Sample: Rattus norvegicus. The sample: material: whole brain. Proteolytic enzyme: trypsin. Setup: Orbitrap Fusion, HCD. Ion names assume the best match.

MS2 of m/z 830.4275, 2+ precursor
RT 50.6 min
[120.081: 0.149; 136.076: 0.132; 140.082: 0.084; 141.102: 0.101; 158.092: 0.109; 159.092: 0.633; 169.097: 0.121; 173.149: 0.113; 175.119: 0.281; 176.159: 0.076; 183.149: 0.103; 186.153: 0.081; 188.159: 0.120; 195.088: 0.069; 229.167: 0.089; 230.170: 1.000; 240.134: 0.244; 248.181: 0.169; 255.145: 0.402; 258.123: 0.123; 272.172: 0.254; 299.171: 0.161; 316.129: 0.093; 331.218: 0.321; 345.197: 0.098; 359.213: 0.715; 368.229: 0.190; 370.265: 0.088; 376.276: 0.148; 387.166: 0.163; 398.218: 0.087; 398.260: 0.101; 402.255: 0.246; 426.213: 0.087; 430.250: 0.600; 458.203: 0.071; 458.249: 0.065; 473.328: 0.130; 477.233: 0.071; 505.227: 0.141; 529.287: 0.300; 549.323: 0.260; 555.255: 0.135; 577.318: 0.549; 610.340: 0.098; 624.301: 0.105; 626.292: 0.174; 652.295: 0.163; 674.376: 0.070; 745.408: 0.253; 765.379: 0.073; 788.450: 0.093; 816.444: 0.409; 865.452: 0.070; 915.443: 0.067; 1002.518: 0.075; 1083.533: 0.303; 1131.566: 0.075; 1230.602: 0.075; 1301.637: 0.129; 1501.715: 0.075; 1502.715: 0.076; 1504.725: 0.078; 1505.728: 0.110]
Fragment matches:
175.119 → y1 +R
272.172 → y2 +P
458.249 → y3 +W
529.287 → y4 +A
915.443 → y7 +AWE
1083.533 → y9 +PA
1230.602 → y10 +F
1301.637 → y11 +A
359.213 → b1 +[+229.1629]-E
430.250 → b2 +A
577.318 → b3 +F
674.376 → b4 +P
745.408 → b5 +A
816.444 → b6 +A
1002.518 → b7 +W
1131.566 → b8 +E
158.092 → y1-17
255.145 → y2-17
331.218 → a1
402.255 → a2
549.323 → a3
788.450 → a6
141.102 → int. PA-28
169.097 → int. PA
240.134 → int. PAA
258.123 → int. AW
316.129 → int. WE
387.166 → int. AWE
426.213 → int. PAAW
458.203 → int. AAWE
555.255 → int. PAAWE
626.292 → int. PAAWEA
120.081 → imm(F)
159.092 → imm(W)
230.170 → tag ion
Candidate peptides:
  [+229.1629]-EAFPAAWEAWPR: secure
Mods: a TMT 6/10/11-plex tag on the N-terminus; Calculated monoisotopic mass: 1658.8408 Da; Precursor mass error: -0.2 ppm; Species: Rattus norvegicus; Neutral mass: 1658.840 Da